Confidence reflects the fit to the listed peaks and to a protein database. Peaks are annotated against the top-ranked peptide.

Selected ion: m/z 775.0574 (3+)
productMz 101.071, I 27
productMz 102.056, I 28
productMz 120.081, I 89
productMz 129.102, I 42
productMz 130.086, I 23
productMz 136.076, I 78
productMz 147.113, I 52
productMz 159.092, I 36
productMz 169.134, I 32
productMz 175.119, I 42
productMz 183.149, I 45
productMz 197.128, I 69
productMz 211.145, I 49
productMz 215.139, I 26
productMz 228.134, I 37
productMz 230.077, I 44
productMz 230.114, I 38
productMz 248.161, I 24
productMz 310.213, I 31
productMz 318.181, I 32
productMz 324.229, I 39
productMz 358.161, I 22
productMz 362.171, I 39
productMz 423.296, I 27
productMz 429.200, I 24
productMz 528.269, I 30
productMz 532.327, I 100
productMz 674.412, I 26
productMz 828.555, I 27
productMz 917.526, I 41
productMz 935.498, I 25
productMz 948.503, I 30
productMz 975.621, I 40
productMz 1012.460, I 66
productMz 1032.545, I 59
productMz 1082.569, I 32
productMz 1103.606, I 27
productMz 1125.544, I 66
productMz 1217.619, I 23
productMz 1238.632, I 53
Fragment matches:
175.119 y1
532.327 y4
917.526 y8
1032.545 y9
1103.606 y10
1217.619 y11
228.134 b2
324.229 int. LPL
101.071 imm Q
120.081 imm F
136.076 imm Y
Match: LNSQNLYC(+57.02)INADGSQLPLFR
Match confidence: probable
Cleavages seen: 7 of 19 | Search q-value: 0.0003 | Species: Homo sapiens | Precursor neutral mass: 2322.150 Da | Stretches of unproven order: L1-N2, S3-I9, G13-L16, P17-F19

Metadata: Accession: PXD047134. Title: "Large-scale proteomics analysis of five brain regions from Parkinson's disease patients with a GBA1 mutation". The sample was sourced from Homo sapiens. The protein sample was treated with trypsin for digestion. Fragmentation: HCD; instrument: Q Exactive HF.